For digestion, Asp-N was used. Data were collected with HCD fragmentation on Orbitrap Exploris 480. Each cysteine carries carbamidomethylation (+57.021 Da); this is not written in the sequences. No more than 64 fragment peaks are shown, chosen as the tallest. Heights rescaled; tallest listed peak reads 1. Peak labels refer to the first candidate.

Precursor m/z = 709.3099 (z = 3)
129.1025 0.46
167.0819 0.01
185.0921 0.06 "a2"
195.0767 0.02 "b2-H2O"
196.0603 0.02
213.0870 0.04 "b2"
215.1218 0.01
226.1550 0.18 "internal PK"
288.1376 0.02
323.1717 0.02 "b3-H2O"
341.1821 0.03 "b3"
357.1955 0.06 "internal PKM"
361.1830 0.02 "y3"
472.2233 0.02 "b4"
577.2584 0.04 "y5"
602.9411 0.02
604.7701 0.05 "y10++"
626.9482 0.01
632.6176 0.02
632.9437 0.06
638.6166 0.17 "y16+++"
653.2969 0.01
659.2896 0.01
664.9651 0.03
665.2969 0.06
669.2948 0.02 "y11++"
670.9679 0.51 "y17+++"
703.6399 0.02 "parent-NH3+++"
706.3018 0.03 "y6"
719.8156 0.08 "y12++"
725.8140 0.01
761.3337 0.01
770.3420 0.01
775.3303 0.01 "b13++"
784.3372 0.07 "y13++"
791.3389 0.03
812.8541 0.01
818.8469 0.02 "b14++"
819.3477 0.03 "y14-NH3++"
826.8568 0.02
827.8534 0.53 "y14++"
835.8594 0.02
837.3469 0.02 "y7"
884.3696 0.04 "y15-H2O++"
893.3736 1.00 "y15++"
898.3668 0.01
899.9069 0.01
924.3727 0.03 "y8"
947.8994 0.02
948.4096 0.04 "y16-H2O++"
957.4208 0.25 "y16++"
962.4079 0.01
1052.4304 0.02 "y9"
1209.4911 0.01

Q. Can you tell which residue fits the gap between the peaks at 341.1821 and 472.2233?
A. Gap: 131.0412 | Match: methionine (M) | Residue mass: 131.0405

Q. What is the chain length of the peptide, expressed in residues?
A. Residues: 18.

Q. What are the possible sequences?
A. DPKMSETERQSMESERAD, near certain, 99%